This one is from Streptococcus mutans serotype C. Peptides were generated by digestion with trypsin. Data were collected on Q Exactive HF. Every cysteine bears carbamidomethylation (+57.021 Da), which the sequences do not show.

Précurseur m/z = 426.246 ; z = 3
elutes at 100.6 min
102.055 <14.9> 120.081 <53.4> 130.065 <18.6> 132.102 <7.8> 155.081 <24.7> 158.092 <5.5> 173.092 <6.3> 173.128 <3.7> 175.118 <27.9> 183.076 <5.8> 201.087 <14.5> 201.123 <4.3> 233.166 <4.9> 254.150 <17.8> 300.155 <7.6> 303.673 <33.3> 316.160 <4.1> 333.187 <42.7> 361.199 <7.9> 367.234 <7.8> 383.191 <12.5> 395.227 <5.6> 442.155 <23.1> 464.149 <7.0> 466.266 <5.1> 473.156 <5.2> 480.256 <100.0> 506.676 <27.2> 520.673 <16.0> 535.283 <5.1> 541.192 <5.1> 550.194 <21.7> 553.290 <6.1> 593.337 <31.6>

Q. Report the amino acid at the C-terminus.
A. R (arginine).

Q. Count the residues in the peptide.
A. Peptide length = 12 residues.

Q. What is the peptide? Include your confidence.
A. EAVIASLLFSAR
Estimated confidence: near certain, 99%

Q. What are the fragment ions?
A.
175.118 y1
333.187 y3
480.256 y4
593.337 y5
201.087 b2
300.155 b3
158.092 y1-NH3
316.160 y3-NH3
183.076 b2-H2O
395.227 b4-H2O
466.266 b5-H2O
553.290 b6-H2O
102.055 a1
173.092 a2
173.128 SL-CO internal
201.123 SL internal
120.081 F immonium

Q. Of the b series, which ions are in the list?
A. b2 and b3.